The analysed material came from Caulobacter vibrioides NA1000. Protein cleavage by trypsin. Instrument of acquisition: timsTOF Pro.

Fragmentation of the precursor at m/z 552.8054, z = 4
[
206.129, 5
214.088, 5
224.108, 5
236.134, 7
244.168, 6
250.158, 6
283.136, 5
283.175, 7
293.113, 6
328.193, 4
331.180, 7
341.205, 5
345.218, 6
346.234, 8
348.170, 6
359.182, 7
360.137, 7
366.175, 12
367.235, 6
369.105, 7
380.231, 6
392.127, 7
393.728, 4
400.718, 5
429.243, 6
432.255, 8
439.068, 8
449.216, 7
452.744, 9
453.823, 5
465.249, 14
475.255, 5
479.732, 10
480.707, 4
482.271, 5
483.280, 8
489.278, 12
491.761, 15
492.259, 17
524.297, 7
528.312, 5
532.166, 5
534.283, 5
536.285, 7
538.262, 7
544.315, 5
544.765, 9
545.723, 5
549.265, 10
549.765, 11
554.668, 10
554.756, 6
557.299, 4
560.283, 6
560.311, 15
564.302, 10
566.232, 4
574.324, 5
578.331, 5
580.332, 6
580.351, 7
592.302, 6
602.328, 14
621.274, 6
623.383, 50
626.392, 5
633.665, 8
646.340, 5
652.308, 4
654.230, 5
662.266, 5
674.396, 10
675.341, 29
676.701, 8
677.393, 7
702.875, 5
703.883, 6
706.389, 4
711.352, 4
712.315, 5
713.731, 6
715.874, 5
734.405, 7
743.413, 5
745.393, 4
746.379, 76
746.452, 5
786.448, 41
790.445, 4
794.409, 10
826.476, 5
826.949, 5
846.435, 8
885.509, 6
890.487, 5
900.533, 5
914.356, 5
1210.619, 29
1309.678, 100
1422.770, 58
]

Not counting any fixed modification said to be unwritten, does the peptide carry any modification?
No, none to report.

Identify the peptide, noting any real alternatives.
ALKPGGVYLVLDHVADAGSGLR - 99%

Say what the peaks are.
{"y5-H2O++": 236.134, "internal-KPG": 283.175, "y3-NH3": 328.193, "y3": 345.218, "internal-LDH": 366.175, "b8++": 393.728, "y4": 432.255, "y5": 489.278, "y10++": 491.761, "y10++ iso1": 492.259, "y11++": 549.265, "y11++ iso1": 549.765, "y6": 560.311, "b7": 623.383, "y13-H2O++": 646.340, "y7": 675.341, "y14-H2O++": 702.875, "y8": 746.379, "b8": 786.448, "y12": 1210.619, "y13": 1309.678, "y14": 1422.770}

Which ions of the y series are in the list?
y3, y4, y5, y6, y7, y8, y10, y11, y12, y13 and y14.

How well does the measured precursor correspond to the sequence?
A theoretical m/z of 552.8088 puts the error at -6.2 ppm.

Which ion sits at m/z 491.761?
At m/z 491.761 the ion is y10++, which denotes the last 10 residues (HVADAGSGLR), charge 2+.

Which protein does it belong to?
Methyltransferase (CCNA_01415, A0A0H3C813), residues 181 to 202.